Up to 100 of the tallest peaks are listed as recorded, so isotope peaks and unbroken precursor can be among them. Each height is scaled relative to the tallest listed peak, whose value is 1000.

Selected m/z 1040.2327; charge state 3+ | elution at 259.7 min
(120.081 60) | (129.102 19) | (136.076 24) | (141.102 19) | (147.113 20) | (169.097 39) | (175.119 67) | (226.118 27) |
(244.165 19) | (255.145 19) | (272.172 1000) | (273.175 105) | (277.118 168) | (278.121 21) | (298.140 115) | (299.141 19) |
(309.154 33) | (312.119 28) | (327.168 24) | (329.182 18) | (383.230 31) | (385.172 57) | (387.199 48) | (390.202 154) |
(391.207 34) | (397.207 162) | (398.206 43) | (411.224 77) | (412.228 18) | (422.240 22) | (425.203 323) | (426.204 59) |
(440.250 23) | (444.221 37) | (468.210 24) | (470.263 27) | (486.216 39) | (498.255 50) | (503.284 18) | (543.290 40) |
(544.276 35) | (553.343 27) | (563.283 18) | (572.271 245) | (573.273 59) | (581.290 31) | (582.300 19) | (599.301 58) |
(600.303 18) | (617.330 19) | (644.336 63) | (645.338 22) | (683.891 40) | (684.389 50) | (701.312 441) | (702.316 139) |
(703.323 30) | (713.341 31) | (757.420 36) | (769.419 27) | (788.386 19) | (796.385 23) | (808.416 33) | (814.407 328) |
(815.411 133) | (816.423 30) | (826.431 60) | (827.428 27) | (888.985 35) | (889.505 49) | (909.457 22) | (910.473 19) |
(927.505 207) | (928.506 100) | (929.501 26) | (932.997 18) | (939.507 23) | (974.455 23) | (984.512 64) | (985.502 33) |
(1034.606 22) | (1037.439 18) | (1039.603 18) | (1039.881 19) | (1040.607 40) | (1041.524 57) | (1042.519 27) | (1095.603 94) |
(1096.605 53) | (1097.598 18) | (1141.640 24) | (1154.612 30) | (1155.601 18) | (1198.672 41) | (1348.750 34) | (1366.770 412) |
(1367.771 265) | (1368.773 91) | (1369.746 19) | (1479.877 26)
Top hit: (pyro)-QEAIFELLGGITSPAEIPAGTILGLTVGDPR [confident]
Modified residues: cyclisation to pyroglutamate on the N-terminus
Molecular formula: C141H228N34O45
Explained intensity: 76%
From protein: Ribonucleases P/MRP protein subunit POP1 (POP1, Q99575)
Observed mass: 3117.676 Da
Peak identities:
m/z 175.119: y1
m/z 272.172: y2
m/z 387.199: y3
m/z 444.221: y4
m/z 543.290: y5
m/z 644.336: y6
m/z 757.420: y7
m/z 1198.672: y12
m/z 1366.770: y14
m/z 683.891: y14(2+)
m/z 888.985: y18(2+)
m/z 312.119: b3
m/z 425.203: b4
m/z 572.271: b5
m/z 701.312: b6
m/z 814.407: b7
m/z 984.512: b9
m/z 1154.612: b11
m/z 255.145: y2-NH3
m/z 1348.750: y14-H2O
m/z 796.385: b7-H2O
m/z 397.207: a4
m/z 544.276: a5
m/z 141.102: int. PA-CO
m/z 169.097: int. PA
m/z 226.118: int. PAG
m/z 277.118: int. FE
m/z 298.140: int. PAE
m/z 327.168: int. PAGT
m/z 329.182: int. GGIT
m/z 385.172: int. SPAE
m/z 390.202: int. IFE
m/z 411.224: int. PAEI
m/z 440.250: int. PAGTI
m/z 503.284: int. IFEL
m/z 120.081: Imm-F
m/z 273.175: y2+i
m/z 278.121: int. FE+i
m/z 299.141: int. PAE+i
m/z 391.207: int. IFE+i
m/z 412.228: int. PAEI+i
m/z 426.204: b4+i
m/z 573.273: b5+i
m/z 645.338: y6+i
m/z 684.389: y14(2+)+i
m/z 702.316: b6+i
m/z 703.323: b6+2i
m/z 815.411: b7+i
m/z 1367.771: y14+i
m/z 1368.773: y14+2i

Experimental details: The biological source of the sample is Homo sapiens. Sample details: material: cell line; strain: KURAMOCHI. Enzymatic digestion was performed using trypsin. The peptide ions were fragmented by HCD.